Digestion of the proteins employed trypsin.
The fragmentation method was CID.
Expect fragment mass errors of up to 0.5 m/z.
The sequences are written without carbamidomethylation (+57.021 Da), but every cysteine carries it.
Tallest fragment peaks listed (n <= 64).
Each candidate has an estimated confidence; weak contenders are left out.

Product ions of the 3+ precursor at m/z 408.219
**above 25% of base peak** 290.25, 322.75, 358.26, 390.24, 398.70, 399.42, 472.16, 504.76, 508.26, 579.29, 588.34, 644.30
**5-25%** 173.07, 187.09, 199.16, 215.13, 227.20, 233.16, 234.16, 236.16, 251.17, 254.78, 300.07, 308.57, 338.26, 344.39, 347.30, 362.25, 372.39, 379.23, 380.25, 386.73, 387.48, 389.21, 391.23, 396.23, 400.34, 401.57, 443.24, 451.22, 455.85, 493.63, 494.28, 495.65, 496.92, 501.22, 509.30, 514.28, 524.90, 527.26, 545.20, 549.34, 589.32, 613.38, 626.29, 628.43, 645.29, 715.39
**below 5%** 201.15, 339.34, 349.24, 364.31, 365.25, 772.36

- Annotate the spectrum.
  [(338.26, "y2"), (451.22, "y3"), (508.26, "y4"), (254.78, "y4²⁺"), (579.29, "y5"), (290.25, "y5²⁺"), (504.76, "y10²⁺"), (215.13, "b2"), (545.20, "b6"), (644.30, "b7"), (322.75, "b7²⁺"), (715.39, "b8"), (358.26, "b8²⁺"), (772.36, "b9"), (386.73, "b9²⁺"), (443.24, "b10²⁺"), (524.90, "b11²⁺"), (527.26, "b6-H2O"), (626.29, "b7-H2O"), (187.09, "a2"), (509.30, "y4+i"), (645.29, "b7+i")]

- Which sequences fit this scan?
  TIASDGVAGLYR (99%)